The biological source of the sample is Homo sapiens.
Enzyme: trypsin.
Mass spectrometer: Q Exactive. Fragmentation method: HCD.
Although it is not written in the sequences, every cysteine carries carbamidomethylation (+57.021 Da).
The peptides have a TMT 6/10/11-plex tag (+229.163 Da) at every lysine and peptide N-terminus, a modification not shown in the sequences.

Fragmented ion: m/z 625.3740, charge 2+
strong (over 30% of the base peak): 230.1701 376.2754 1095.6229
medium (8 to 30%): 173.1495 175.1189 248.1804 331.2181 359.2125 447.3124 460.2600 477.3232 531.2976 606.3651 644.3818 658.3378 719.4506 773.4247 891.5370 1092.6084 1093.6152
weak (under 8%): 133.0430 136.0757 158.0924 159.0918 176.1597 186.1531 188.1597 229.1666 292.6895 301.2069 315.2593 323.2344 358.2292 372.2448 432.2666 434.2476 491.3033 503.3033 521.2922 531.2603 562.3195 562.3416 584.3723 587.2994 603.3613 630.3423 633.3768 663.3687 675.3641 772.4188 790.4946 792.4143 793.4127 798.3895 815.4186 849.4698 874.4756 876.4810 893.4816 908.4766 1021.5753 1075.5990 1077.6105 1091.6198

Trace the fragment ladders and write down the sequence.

The neutral mass calculated from the precursor m/z 625.3740 and charge 2+ is 1248.733 Da.

y series (read from the C-terminus; start 19.018, water plus a proton):
y1 376.2754: +357.2576 = K(+229.16)
y2 477.3232: +101.0478 = T
y3 606.3651: +129.0419 = E
y4 719.4506: +113.0855 = L/I
y5 790.4946: +71.0440 = A
y6 891.5370: +101.0424 = T
Delta (MH+ - last y): 358.20 = E with the terminal +229.16

The b series is read from the N-terminus and starts from a proton (1.007):
b1 359.2125: +358.2052 = E with the terminal +229.16
b2 460.2600: +101.0475 = T
b3 531.2976: +71.0376 = A
b4 644.3818: +113.0842 = L/I
b5 773.4247: +129.0429 = E
b6 874.4756: +101.0509 = T
Remainder from the last b ion to MH+ minus water: 357.25 = K(+229.16)

The matched peptide is ETAIETK, calculated mass 1248.733 Da. The mass differences alone cannot distinguish L from I.

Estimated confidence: 99%
What each peak is:
* 376.28 = y1
* 477.32 = y2
* 606.37 = y3
* 719.45 = y4
* 790.49 = y5
* 891.54 = y6
* 359.21 = b1
* 460.26 = b2
* 531.30 = b3
* 644.38 = b4
* 773.42 = b5
* 874.48 = b6
* 331.22 = a1
* 432.27 = a2
* 503.30 = a3
* 230.17 = tag ion